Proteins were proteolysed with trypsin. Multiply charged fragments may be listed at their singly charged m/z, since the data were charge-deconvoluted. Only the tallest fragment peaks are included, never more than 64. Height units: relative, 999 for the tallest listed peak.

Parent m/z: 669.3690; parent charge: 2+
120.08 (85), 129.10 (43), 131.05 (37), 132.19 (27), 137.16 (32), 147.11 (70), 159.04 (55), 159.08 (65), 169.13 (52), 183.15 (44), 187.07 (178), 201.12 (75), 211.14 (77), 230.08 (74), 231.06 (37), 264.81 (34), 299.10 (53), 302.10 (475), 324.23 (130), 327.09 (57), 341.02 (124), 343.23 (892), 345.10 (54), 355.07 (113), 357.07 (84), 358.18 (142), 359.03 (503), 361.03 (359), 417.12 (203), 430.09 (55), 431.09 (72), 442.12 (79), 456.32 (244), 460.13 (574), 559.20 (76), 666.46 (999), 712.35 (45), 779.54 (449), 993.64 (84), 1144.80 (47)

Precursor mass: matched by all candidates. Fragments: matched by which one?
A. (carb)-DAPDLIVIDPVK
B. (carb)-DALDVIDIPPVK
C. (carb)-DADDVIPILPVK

Pick C, (carb)-DADDVIPILPVK. The b and y ion matches total 4 for A, 4 for B and 11 for C.

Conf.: 85%
Fragment ions: y6 666.46 | y3 343.23 | b4 460.13 | int(ADD) 302.10 | y7 779.54 | y4 456.32 | int(AD) 187.07 | int(IPI) 324.23 | y9 993.64 | b4-H2O 442.12 | int(IP) 211.14 | b5 559.20 | b2 230.08 | y1 147.11 | int(AD-CO) 159.08 | b3-H2O 327.09 | b1 159.04 | b3 345.10 | int(IP-CO) 183.15 | y1-H2O 129.10 | int(DD) 231.06 | a1 131.05